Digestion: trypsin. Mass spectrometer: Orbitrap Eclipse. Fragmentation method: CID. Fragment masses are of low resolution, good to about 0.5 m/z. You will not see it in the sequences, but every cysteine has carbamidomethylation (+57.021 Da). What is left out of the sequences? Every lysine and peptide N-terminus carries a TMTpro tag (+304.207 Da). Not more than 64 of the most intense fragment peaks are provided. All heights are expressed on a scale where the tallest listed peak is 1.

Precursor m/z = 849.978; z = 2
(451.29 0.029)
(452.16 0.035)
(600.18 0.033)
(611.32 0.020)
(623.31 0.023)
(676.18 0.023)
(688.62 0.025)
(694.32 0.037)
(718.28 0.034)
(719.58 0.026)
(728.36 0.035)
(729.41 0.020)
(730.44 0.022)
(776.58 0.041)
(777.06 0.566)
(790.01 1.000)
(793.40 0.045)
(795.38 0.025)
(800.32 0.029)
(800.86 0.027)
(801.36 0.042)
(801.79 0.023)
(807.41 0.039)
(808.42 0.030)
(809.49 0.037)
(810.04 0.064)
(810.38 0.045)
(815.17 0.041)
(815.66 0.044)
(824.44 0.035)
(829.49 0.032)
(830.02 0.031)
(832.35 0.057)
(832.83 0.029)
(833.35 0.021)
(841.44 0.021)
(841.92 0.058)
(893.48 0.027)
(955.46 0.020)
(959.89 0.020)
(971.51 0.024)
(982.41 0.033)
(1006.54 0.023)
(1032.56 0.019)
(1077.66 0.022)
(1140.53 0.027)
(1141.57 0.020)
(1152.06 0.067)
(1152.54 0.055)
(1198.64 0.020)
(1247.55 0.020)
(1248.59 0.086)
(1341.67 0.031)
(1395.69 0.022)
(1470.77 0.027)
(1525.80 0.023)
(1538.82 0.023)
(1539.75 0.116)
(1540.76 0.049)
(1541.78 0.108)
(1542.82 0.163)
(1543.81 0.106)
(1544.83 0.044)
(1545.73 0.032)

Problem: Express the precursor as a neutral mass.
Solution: From (m/z − 1.00728) × 2 we get 1697.941 Da.

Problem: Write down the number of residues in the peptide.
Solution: It contains 13 residues.

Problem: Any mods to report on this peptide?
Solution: No, there is none to report.

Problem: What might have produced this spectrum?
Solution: FGNALYGLAELAR
Certainty: confident, 98%
Alternatives: none close

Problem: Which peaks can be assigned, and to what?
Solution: 807.41 b5 | 694.32 b4 | 452.16 b1 | 1140.53 b8 | 623.31 b3 | 1141.57 b8 isotope

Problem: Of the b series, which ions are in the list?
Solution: b1, b3, b4, b5 and b8.

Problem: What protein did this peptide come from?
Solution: D-inositol 3-phosphate glycosyltransferase (KY5_5286, A0A291QFP8), residues 124 to 136.

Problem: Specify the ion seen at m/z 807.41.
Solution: m/z 807.41: b5, the first 5 residues (FGNAL), charge 1+.